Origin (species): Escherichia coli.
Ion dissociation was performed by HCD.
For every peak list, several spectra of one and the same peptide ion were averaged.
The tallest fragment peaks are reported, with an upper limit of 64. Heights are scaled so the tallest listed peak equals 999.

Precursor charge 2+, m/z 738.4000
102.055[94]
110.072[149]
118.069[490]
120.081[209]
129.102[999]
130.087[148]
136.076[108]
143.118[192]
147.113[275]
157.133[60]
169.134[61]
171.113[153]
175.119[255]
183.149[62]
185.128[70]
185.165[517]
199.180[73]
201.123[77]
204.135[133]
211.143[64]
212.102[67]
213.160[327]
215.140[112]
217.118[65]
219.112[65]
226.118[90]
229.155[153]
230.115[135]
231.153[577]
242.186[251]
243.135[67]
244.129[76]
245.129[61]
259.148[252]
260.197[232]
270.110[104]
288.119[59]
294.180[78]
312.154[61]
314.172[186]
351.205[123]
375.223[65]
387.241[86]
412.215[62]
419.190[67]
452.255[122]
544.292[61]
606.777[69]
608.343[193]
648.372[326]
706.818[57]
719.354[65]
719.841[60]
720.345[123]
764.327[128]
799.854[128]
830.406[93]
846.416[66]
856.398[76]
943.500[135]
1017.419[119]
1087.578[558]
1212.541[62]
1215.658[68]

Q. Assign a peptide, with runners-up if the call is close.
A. M[+15.9949]LKPDNLPVTFGK
ID confidence: near certain

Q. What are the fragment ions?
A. 129.10 [y1-H2O]; 1087.58 [y10]; 648.37 [y6]; 147.11 [y1]; 120.08 [immonium F]; 608.34 [y11++]; 130.09 [y1-NH3]; 204.14 [y2]; 351.21 [y3]; 452.26 [y4]; 1215.66 [y11]; 544.29 [y10++]

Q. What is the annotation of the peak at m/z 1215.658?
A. What appears at m/z 1215.658 is y11, namely the last 11 residues (KPDNLPVTFGK), charge 1+.

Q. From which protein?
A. ADP-ribose pyrophosphatase (nudF, Q93K97), residues 1 to 13.

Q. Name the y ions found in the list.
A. y1, y2, y3, y4, y6, y10 and y11.